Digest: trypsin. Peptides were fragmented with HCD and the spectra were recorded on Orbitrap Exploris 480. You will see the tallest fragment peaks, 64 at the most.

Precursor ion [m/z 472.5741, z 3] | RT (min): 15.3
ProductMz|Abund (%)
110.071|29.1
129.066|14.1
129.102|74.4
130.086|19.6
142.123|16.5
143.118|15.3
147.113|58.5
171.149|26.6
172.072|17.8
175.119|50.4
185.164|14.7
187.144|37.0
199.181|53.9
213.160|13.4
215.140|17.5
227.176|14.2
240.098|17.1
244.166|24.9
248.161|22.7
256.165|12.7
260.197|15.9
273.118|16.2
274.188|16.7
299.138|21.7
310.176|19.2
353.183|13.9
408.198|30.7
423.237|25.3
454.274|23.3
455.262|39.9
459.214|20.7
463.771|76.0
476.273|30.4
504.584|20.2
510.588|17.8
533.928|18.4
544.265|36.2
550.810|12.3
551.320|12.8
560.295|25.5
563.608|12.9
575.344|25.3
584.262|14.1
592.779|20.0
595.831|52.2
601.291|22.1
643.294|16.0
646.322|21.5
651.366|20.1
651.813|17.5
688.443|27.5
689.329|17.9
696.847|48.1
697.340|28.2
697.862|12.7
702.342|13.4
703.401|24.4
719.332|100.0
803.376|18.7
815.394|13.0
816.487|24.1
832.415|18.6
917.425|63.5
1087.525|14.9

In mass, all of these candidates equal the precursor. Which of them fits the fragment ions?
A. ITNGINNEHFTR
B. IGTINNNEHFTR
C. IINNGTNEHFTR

The answer is ITNGINNEHFTR, option A. Compare the matched b and y ions: 12 for A, 8 for B and 8 for C.

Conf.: very high, 99%
Matched peaks: 175.119 y1, 423.237 y3, 560.295 y4, 689.329 y5, 803.376 y6, 917.425 y7, 459.214 y7 2+, 1087.525 y9, 544.265 y9 2+, 601.291 y10 2+, 651.813 y11 2+, 215.140 b2, 592.779 y10-NH3 2+, 643.294 y11-NH3 2+, 187.144 a2, 273.118 int TNG, 110.071 immonium H